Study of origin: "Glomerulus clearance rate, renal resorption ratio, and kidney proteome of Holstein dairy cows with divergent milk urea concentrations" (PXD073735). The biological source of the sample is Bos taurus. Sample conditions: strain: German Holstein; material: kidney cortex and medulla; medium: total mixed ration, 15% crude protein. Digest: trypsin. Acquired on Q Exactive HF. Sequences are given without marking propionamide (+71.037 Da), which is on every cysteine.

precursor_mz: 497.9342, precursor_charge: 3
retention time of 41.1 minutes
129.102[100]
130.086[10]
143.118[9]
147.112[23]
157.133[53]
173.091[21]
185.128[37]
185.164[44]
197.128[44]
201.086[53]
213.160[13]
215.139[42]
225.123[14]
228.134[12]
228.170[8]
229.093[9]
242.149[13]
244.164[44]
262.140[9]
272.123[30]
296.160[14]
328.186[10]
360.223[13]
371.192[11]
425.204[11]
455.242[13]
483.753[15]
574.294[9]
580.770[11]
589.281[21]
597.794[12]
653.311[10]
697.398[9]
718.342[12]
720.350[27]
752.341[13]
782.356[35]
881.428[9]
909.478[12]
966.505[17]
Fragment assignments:
ion	m/z
y1 +K	147.112
y4 +GGV	360.223
y7 +SLH	697.398
y9 +PN(deam)	909.478
y9(2+)	455.242
y10 +G	966.505
y10(2+)	483.753
y12(2+) +NN	597.794
b2 +LA	185.128
y1-H2O	129.102
y1-NH3	130.086
y2-H2O	228.170
y12-NH3(2+)	589.281
a2	157.133
First choice: LAINNGPN(deam)SLHGGVK (0.95)
Modified residues: deamidation on N8
Molecular formula: C64H106N20O21
Theoretical neutral mass: 1490.7841 Da
Share of listed intensity explained: 39%
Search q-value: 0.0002
Protein: Galactose mutarotase (GALM, Q5EA79)
Protein positions: 97-111
Organism: Bos taurus
Precursor neutral mass: 1490.781 Da
Stretches of unproven order: L1-A2, P7-N8, S9-H11, G12-V14